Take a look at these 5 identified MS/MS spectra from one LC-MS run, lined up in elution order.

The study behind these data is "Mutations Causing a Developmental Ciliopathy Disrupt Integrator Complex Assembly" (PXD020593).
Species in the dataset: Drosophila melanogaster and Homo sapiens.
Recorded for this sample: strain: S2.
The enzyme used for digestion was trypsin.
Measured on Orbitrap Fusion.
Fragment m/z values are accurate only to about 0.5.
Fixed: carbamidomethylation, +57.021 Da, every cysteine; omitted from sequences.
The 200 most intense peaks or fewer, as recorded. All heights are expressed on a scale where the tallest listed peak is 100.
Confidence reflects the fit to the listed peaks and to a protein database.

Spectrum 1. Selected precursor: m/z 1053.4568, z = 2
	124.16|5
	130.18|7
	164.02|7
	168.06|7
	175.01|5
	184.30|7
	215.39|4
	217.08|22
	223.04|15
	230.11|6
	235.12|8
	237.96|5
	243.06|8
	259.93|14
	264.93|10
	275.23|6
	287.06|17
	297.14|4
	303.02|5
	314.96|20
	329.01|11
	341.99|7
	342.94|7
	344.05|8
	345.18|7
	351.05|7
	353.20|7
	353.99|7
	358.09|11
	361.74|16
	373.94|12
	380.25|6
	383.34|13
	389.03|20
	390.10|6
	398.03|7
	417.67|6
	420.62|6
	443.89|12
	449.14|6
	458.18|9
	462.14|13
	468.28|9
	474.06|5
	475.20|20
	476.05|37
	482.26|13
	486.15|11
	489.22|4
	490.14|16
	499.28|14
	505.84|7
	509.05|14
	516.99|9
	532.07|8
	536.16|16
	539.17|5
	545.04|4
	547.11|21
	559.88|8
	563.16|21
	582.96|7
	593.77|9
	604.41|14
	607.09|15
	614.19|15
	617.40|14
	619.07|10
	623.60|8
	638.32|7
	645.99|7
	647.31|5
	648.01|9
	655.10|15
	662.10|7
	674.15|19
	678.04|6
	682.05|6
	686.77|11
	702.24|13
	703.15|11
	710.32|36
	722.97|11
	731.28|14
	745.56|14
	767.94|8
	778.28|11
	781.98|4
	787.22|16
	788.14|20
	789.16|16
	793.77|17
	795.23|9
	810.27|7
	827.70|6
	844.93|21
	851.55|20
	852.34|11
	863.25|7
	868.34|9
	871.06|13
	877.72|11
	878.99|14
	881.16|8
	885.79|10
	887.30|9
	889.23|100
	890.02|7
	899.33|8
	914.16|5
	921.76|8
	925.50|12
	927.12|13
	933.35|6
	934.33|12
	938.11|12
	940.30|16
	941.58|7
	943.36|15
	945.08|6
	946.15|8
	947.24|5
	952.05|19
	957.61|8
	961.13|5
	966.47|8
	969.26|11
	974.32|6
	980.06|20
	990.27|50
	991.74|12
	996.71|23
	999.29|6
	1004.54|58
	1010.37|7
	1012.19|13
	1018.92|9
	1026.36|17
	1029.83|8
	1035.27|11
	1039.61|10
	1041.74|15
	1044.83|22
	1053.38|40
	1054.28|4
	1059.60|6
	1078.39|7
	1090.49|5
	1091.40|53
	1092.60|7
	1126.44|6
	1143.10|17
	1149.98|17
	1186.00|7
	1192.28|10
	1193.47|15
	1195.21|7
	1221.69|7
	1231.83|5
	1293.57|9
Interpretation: M[Oxidation]STASSTMTTTTTGGGAAGNER, probability 0.98
Ion assignments: 175.01 is y1, 389.03 is b4-H2O, 390.10 is b4-H2O 13C, 475.20 is y4, 476.05 is b5-H2O, 563.16 is b6-H2O, 674.15 is y7, 682.05 is b7, 731.28 is y8, 788.14 is y9, 795.23 is b8-H2O, 885.79 is y19++, 889.23 is y10, 914.16 is b9, 990.27 is y11, 1091.40 is y12, 1192.28 is y13, 1293.57 is y14

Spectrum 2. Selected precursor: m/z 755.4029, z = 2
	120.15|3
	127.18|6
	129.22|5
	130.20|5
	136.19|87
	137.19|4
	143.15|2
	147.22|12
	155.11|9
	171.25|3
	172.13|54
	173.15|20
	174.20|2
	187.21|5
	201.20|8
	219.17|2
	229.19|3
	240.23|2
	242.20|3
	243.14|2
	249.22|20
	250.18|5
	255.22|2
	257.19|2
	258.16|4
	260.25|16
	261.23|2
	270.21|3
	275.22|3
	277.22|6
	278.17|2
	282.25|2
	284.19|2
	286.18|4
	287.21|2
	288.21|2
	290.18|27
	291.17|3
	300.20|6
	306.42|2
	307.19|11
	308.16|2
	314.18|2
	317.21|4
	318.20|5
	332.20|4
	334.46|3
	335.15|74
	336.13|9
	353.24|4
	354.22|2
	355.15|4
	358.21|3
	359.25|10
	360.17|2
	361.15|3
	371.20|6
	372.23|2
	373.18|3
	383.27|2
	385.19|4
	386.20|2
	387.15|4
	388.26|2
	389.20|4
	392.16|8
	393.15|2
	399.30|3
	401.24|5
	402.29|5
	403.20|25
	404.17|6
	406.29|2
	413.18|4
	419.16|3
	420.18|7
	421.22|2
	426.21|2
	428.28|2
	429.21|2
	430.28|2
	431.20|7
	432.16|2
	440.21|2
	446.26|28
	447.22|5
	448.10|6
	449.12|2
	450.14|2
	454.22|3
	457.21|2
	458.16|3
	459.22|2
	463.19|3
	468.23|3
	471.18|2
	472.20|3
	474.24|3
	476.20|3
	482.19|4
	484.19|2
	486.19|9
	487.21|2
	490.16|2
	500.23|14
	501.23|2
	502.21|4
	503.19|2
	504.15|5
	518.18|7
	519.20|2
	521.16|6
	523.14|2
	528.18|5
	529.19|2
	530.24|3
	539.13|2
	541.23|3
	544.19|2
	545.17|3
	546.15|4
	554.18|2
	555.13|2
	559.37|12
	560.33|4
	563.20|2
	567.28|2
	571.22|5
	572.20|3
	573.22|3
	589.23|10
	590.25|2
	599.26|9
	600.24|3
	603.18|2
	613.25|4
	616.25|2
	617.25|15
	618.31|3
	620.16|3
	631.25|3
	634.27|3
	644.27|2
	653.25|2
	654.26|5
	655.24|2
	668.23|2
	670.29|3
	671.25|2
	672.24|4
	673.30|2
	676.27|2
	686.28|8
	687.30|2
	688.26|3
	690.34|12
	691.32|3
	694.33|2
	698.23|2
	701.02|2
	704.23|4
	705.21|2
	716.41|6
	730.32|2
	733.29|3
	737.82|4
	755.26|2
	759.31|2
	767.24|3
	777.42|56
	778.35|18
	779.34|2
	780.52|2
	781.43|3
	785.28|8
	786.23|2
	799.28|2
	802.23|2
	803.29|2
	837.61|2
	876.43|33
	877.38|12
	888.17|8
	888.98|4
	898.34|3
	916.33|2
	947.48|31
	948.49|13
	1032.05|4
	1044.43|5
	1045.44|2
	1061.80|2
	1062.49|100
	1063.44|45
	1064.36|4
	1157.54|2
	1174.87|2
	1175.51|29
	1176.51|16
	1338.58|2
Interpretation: GNYIDAVSMLSVLK, probability 0.99
Ion assignments: 136.19 is imm. Y, 147.22 is y1, 155.11 is b2-NH3, 172.13 is b2, 260.25 is y2, 307.19 is a3, 335.15 is b3, 359.25 is y3, 360.17 is y3 13C, 420.18 is a4, 431.20 is b4-NH3, 432.16 is b4-NH3 13C, 446.26 is y4, 447.22 is y4 13C, 448.10 is b4, 449.12 is b4 13C, 545.17 is b5-H2O, 546.15 is b5-NH3, 559.37 is y5, 560.33 is y5 13C, 563.20 is b5, 616.25 is b6-H2O, 617.25 is b6-NH3, 618.31 is b6-NH3 13C, 634.27 is b6, 690.34 is y6, 691.32 is y6 13C, 733.29 is b7, 777.42 is y7, 778.35 is y7 13C, 803.29 is b8-NH3, 876.43 is y8, 877.38 is y8 13C, 947.48 is y9, 948.49 is y9 13C, 1062.49 is y10, 1063.44 is y10 13C, 1175.51 is y11, 1176.51 is y11 13C

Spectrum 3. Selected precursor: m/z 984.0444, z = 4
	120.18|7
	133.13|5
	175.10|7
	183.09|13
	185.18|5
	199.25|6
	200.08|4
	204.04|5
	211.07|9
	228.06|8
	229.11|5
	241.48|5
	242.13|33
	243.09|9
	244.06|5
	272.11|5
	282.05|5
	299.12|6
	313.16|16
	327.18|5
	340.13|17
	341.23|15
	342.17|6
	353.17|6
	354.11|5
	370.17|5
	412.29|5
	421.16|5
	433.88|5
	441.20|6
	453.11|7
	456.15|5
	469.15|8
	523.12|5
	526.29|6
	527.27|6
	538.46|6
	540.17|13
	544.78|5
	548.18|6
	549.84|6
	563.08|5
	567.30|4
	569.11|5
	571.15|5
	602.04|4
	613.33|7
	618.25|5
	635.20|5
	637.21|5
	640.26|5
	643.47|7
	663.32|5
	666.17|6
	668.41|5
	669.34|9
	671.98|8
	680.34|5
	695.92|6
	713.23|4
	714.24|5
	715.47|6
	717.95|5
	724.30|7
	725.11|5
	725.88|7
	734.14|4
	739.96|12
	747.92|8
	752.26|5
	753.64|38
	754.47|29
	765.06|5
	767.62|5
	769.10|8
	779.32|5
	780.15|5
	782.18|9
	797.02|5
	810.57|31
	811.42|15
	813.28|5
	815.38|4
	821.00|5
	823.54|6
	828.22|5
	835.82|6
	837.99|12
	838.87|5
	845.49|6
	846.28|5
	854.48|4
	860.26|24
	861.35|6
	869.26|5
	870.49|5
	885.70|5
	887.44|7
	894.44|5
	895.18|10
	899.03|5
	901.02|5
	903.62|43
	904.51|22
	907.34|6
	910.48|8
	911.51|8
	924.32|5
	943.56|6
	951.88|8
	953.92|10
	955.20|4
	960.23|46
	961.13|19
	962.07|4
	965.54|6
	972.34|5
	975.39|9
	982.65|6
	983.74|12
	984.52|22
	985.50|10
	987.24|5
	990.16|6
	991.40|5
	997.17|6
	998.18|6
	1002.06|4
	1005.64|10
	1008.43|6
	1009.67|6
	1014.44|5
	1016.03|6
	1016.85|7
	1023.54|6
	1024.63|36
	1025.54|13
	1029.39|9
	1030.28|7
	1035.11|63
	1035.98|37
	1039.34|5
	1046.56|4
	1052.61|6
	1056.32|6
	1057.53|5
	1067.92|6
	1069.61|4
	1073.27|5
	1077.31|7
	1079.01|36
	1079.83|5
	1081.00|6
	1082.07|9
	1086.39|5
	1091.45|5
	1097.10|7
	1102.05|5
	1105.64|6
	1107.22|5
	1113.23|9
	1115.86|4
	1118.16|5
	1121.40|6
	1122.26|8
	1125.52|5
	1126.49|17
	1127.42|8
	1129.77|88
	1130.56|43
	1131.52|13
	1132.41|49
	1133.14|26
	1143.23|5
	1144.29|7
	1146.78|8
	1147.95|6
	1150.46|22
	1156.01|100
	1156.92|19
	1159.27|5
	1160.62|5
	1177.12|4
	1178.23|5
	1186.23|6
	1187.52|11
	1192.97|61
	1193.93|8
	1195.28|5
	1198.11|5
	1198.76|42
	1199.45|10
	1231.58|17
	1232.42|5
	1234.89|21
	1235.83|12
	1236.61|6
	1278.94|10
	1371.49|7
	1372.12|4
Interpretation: AGIVQACMPQHANSPLPLELSVIGLGLNGERPLLLVR, probability 0.99
Ion assignments: 175.10 is y1, 242.13 is b3, 469.15 is b5, 540.17 is b6, 753.64 is y21+++, 782.18 is b15++, 810.57 is y15++, 860.26 is y16++, 903.62 is y17++, 910.48 is b9-H2O, 960.23 is y18++ or y27+++, 1024.63 is y19++, 1035.11 is y29+++, 1052.61 is y9, 1079.01 is y30+++, 1129.77 is y21++, 1132.41 is y31+++, 1156.01 is y32+++, 1198.76 is y33+++, 1231.58 is y34+++, 1234.89 is y23++

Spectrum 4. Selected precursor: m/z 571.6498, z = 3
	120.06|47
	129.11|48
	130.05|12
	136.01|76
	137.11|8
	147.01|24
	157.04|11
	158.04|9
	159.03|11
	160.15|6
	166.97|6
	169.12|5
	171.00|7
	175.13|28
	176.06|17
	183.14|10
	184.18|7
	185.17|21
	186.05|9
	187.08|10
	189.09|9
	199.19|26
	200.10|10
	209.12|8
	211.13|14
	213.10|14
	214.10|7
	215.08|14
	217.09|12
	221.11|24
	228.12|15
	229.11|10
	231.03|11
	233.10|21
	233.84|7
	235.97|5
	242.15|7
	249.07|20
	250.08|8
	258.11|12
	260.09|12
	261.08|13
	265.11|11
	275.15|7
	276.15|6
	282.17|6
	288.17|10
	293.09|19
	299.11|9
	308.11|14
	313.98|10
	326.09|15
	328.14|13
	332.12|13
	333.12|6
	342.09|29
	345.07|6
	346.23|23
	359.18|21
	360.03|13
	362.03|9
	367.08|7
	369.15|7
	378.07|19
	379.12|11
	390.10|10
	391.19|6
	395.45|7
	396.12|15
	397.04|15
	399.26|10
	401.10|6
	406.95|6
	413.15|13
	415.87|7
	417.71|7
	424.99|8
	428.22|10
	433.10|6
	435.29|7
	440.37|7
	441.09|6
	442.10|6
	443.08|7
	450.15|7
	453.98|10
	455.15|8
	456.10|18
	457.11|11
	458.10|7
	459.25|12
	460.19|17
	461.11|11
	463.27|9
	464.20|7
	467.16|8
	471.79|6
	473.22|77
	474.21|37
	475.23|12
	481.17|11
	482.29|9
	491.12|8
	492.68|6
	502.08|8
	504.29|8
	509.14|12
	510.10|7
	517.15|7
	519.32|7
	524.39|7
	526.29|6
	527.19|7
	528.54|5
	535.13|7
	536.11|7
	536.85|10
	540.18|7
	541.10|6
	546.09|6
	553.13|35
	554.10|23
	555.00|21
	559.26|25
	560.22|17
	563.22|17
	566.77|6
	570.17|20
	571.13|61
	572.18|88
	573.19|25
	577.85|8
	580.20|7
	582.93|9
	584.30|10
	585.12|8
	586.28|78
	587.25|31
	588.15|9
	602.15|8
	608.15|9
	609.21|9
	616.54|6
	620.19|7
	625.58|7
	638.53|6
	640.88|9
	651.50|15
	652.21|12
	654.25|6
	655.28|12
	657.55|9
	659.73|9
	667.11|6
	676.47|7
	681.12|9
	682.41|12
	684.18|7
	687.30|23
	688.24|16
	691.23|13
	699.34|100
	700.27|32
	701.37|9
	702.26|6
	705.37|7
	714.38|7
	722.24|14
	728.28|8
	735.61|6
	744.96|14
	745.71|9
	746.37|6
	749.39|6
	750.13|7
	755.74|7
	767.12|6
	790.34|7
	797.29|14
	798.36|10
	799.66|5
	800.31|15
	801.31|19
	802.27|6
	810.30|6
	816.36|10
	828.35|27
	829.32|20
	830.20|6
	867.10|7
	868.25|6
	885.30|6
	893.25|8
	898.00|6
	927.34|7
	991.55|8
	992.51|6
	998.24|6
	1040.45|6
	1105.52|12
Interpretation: FTFLVNYELINAIR, probability 0.99
Ion assignments: 120.06 is imm. F, 136.01 is imm. Y, 157.04 is y1-H2O, 175.13 is y1, 231.03 is b2-H2O, 249.07 is b2, 288.17 is y2, 359.18 is y3, 378.07 is b3-H2O, 396.12 is b3, 473.22 is y4, 509.14 is b4, 553.13 is y9++, 586.28 is y5, 587.25 is y5 13C, 699.34 is y6, 700.27 is y6 13C, 722.24 is b6, 828.35 is y7, 885.30 is b7, 991.55 is y8, 992.51 is y8 13C, 1105.52 is y9

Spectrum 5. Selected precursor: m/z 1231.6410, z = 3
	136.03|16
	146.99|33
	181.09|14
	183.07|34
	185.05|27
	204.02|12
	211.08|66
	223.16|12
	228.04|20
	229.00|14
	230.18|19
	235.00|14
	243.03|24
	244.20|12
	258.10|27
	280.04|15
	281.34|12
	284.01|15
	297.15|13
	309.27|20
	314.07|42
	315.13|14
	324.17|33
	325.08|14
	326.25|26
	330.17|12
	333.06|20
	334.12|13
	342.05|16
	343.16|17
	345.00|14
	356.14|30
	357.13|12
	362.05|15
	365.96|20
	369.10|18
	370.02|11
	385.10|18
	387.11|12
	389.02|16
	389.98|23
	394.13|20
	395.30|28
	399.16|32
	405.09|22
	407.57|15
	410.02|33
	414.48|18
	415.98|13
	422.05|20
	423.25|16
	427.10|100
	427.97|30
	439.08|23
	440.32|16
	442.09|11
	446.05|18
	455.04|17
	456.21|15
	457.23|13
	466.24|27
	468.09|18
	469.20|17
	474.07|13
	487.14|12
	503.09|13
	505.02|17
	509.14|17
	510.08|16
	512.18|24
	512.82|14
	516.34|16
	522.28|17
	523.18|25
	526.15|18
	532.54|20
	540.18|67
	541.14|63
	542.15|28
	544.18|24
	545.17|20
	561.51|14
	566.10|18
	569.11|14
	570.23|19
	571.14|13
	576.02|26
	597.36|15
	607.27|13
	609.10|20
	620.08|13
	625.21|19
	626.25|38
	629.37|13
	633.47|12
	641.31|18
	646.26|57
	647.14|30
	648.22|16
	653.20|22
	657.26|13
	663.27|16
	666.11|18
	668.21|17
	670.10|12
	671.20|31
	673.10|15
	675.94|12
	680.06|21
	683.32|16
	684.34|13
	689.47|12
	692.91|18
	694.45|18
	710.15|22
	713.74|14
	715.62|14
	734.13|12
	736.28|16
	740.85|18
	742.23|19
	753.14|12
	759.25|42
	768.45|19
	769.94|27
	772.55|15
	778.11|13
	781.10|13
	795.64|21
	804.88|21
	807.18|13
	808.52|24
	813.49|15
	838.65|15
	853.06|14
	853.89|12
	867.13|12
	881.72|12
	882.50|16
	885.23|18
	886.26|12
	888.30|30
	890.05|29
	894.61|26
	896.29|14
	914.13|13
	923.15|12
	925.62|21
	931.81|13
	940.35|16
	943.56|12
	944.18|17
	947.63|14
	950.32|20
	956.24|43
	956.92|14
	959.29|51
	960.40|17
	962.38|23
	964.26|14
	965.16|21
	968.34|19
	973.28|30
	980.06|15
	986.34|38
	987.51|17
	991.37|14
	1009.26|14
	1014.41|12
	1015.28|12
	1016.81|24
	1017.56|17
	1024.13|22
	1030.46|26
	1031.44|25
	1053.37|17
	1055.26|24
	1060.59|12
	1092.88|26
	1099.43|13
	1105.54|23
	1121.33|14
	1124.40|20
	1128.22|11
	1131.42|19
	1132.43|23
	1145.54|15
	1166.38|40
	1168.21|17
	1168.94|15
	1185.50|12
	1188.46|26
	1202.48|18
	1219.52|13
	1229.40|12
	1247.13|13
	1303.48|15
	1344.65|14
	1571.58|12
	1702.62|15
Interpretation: ANQLITEDTPIDIINMPIIVADNGTAAELNQASVK, probability 0.99
Ion assignments: 146.99 is y1, 228.04 is y2-H2O, 314.07 is b3, 333.06 is y3, 387.11 is y4-NH3, 399.16 is a4, 427.10 is b4, 427.97 is b4 13C, 523.18 is b5-NH3, 540.18 is b5, 641.31 is b6, 646.26 is y6, 647.14 is y6 13C, 759.25 is y7, 885.23 is b8, 886.26 is b8 13C, 888.30 is y8, 940.35 is b17++, 956.24 is y19++, 959.29 is y9, 960.40 is y9 13C, 968.34 is b9-H2O, 986.34 is b9, 987.51 is b9 13C, 1030.46 is y10, 1131.42 is y11, 1188.46 is y12